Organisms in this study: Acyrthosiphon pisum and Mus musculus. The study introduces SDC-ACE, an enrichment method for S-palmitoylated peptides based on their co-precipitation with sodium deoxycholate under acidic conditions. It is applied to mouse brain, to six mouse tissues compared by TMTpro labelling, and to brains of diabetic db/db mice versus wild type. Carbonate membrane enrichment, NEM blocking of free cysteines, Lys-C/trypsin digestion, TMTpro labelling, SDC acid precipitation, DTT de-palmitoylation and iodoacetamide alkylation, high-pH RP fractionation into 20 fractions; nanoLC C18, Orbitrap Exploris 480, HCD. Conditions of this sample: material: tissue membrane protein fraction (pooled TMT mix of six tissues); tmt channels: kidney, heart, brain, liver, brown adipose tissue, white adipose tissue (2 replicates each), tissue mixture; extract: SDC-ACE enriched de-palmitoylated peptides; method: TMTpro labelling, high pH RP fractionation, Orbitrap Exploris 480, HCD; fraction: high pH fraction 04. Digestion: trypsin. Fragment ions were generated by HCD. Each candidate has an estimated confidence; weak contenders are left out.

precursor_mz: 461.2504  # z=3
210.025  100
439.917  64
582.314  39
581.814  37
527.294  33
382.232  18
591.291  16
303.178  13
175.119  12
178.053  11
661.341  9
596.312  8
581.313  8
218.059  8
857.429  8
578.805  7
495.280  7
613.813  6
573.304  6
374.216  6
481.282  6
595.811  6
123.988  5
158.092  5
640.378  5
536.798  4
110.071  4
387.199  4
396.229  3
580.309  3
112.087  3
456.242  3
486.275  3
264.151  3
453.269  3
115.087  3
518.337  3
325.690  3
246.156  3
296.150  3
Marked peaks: 175.119 y1 +R; 246.156 y2 +A; 591.291 y5 +PTM[Oxidation]; 296.150 y5++; 518.337 b2 +[TMTpro]-RG; 396.229 b4++ +C[Carbamidomethyl]I; 495.280 b6++ +PT; 158.092 y1-NH3; 527.294 y5-CH4SO; 264.151 y5-CH4SO++; 640.378 y6-CH4SO; 857.429 y8-CH4SO; 661.341 b3-NH3; 486.275 b6-H2O++; 439.917 parent-CH4SO+++; 112.087 imm(R-NH3)
Assignment: [TMTpro]-RGC[Carbamidomethyl]IPTM[Oxidation]AR, 75%